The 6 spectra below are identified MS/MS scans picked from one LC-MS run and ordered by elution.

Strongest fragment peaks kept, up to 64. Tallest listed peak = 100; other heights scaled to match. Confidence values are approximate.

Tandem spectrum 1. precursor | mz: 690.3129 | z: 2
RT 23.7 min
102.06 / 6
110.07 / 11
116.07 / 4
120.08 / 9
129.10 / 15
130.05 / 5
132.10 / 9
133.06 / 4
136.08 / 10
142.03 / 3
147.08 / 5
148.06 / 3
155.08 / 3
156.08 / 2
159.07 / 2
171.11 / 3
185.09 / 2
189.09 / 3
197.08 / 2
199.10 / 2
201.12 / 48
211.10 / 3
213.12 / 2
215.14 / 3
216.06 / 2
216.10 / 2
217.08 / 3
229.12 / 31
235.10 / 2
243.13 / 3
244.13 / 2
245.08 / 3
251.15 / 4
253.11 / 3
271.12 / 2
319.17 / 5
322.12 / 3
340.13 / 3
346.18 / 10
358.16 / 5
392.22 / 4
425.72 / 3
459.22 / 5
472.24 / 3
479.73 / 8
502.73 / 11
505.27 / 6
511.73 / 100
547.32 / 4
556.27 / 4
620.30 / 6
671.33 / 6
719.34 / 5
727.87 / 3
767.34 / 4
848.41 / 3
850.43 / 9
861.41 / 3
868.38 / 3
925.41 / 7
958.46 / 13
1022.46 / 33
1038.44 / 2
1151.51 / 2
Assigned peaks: y3 +RSG = 319.17, y5 +SV = 505.27, y6 +D = 620.30, y7 +M(ox) = 767.34, y8 +T = 868.38, y9 +G = 925.41, y10 +P = 1022.46, y10^2+ = 511.73, y11 +E = 1151.51, b2 +DL = 229.12, b3 +E = 358.16, y9-64 = 861.41, y10-64 = 958.46, y10-64^2+ = 479.73, y10-18^2+ = 502.73, a2 = 201.12, int(PG) = 155.08, int(LE-28) = 215.14, int(LE) = 243.13, imm. E = 102.06
Best hit: DLEPGTM(ox)DSVRSG
Match probability: 99%
Calculated monoisotopic mass: 1378.6035 Da | Precursor mass error: +5.6 ppm | Observed mass: 1378.611 Da

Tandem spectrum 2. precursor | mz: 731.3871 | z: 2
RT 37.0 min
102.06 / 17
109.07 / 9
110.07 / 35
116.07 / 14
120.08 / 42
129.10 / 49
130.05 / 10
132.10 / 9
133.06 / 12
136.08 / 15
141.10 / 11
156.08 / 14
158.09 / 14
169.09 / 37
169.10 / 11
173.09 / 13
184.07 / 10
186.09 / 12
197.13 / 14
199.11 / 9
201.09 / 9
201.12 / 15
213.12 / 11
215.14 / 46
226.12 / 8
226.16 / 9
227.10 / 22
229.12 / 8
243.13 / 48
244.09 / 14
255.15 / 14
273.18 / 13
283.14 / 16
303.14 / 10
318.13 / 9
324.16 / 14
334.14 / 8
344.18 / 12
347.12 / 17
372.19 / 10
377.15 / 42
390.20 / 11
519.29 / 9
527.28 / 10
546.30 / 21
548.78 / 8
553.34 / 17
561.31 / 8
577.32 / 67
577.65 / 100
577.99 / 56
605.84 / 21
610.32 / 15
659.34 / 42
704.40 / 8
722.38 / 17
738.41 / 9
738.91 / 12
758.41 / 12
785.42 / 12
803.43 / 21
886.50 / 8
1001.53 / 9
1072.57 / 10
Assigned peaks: y1 +N = 133.06, y6 = 659.34, y7 +V = 758.41, y8 +K = 886.50, y9 +D = 1001.53, y10 +A = 1072.57, y11^2+ +F = 610.32, b2 +EL = 243.13, b3 +F = 390.20, b7 = 803.43, y2-18 = 244.09, b3-18 = 372.19, b7-18 = 785.42, a1 = 102.06, a2 = 215.14, prec-18^2+ = 722.38, int(FAD) = 334.14, int(PKTAE) = 527.28, imm. F = 120.08
Best hit: ELFADKVPKTAEN
Match probability: 99%
Calculated monoisotopic mass: 1460.7511 Da | Precursor mass error: +5.8 ppm | Observed mass: 1460.760 Da

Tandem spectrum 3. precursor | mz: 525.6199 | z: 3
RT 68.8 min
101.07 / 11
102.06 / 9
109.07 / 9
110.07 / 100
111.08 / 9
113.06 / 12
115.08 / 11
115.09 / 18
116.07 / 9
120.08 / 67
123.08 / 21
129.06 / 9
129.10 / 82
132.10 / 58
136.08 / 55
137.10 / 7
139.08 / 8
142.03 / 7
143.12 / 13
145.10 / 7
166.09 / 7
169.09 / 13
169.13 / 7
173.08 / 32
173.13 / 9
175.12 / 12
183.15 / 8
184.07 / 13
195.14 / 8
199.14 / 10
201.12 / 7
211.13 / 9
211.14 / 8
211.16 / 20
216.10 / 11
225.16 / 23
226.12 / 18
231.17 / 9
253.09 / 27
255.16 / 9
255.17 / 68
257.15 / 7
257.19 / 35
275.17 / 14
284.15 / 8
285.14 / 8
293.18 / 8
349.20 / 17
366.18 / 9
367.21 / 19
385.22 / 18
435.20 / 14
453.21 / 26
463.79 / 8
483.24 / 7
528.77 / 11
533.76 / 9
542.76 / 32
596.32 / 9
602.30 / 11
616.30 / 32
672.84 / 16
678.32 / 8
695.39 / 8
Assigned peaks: y1 +I = 132.10, y2 +V = 231.17, b2 +HD = 253.09, b3 +I = 366.18, b4 +S = 453.21, b6 +PQ = 678.32, b10^2+ = 542.76, b11^2+ +F = 616.30, b12^2+ +L = 672.84, b4-18 = 435.20, b10-18^2+ = 533.76, int(PTHF) = 483.24, int(PTHFL) = 596.32, int(PTHFLV) = 695.39, imm. Q = 101.07, imm. H = 110.07, imm. F = 120.08
Best hit: HDISPQAPTHFLVI
Match probability: 99%
Calculated monoisotopic mass: 1573.8253 Da | Precursor mass error: +8.0 ppm | Observed mass: 1573.838 Da

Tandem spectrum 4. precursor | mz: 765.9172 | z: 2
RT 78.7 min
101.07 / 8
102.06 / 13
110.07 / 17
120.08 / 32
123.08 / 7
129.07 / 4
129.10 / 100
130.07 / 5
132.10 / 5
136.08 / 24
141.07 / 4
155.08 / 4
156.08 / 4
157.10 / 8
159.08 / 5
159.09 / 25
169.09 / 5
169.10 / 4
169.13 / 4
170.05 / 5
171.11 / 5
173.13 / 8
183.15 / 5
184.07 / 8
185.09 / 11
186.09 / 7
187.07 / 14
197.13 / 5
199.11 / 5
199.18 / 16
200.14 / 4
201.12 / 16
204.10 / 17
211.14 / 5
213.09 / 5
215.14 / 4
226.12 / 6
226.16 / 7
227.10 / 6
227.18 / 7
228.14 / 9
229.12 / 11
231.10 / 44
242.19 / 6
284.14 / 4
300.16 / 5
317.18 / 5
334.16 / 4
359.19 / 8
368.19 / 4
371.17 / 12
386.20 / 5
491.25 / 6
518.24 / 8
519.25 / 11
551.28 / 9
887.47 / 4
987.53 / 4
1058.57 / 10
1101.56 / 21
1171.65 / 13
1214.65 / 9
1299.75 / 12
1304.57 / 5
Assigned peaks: y2 +NA = 204.10, y3 +I = 317.18, b3 +GGA = 186.09, b5 +SL = 386.20, b9 = 887.47, b11 +VD = 1101.56, b11^2+ = 551.28, b12 +I = 1214.65, y2-17 = 187.07, y3-17 = 300.16, b5-18 = 368.19, imm. E = 102.06, imm. F = 120.08
Best hit: GGASLKPEFVDIINA
Match probability: 90%
Calculated monoisotopic mass: 1529.8090 Da | Precursor mass error: +7.1 ppm | Observed mass: 1529.820 Da

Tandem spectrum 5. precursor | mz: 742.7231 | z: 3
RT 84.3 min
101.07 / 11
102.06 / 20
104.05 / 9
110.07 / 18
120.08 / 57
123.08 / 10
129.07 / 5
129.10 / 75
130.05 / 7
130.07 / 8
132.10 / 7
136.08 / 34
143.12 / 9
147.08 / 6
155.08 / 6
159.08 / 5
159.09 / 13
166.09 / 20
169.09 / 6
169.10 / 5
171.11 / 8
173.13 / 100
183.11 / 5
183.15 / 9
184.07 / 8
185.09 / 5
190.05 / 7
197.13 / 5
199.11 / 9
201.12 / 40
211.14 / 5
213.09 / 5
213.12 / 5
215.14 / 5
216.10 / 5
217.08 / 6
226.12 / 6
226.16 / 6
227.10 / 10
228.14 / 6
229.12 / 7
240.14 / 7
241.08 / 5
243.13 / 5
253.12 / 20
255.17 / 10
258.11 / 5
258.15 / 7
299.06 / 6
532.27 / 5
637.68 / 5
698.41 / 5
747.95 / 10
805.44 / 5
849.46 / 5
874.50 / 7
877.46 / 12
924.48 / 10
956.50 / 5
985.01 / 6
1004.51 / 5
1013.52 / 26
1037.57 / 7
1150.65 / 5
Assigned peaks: y7 = 924.48, y8 +I = 1037.57, y9 +L = 1150.65, y14^2+ = 805.44, y16^2+ +GS = 877.46, y18^2+ +GT = 956.50, y19^2+ +G = 985.01, y20^2+ +G = 1013.52, b2 +SL = 201.12, b3 +G = 258.15, y20-18^2+ = 1004.51, b2-18 = 183.11, b3-18 = 240.14, a2 = 173.13, int(GGT) = 216.10, int(LGG) = 228.14, imm. E = 102.06, imm. M = 104.05, imm. Y = 136.08
Best hit: SLGGGTGSGMGTLLISKIREEY
Match probability: 90%
Calculated monoisotopic mass: 2225.1362 Da | Precursor mass error: +5.1 ppm | Observed mass: 2225.147 Da

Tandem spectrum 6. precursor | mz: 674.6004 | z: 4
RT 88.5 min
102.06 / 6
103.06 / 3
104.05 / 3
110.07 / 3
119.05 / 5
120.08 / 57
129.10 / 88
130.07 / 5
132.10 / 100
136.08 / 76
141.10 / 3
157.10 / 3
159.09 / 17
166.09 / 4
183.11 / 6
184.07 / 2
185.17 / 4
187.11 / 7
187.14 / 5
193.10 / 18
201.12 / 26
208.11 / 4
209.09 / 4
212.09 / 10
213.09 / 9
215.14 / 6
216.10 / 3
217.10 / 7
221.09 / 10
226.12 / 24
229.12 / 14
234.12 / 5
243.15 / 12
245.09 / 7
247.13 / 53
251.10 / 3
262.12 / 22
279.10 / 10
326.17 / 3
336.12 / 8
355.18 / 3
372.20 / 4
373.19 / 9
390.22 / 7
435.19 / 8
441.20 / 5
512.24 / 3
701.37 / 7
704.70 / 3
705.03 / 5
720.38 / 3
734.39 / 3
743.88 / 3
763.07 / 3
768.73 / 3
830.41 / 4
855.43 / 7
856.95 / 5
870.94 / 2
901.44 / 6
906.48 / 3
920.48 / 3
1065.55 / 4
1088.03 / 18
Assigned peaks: y1 +L = 132.10, y2 +D = 247.13, b2 +FN = 262.12, b3 +K = 390.22, b7 = 830.41, b8 +A = 901.44, b18^2+ = 1065.55, b22^3+ = 855.43, y2-18 = 229.12, b2-17 = 245.09, b3-18 = 372.20, b3-17 = 373.19, a2 = 234.12, int(VG-28) = 129.10, int(VG) = 157.10, int(TL-28) = 187.14, int(GY-28) = 193.10, int(PD) = 213.09, int(TL) = 215.14, int(NT) = 216.10, int(GY) = 221.09, int(NK) = 243.15, int(YD-28) = 251.10, int(YD) = 279.10, int(PDI) = 326.17, int(GYD) = 336.12, int(VGYD) = 435.19, int(PDID) = 441.20, int(PDIDA) = 512.24, imm. E = 102.06, imm. M = 104.05, imm. F = 120.08, imm. Y = 136.08, imm. W = 159.09
Best hit: FNKPDIDAWELRKGMNTLVGYDL
Match probability: 90%
Calculated monoisotopic mass: 2694.3476 Da | Precursor mass error: +9.2 ppm | Observed mass: 2694.372 Da

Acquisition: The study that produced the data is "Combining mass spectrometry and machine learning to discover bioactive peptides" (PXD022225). The biological material was derived from Mus musculus. The sample: material: brain; strain: C57BL/KS; genotype: Lepr db/+; health: lean control; time: age 15 weeks. No protease digestion was performed before the peptides were measured. Fragment ions were generated by HCD.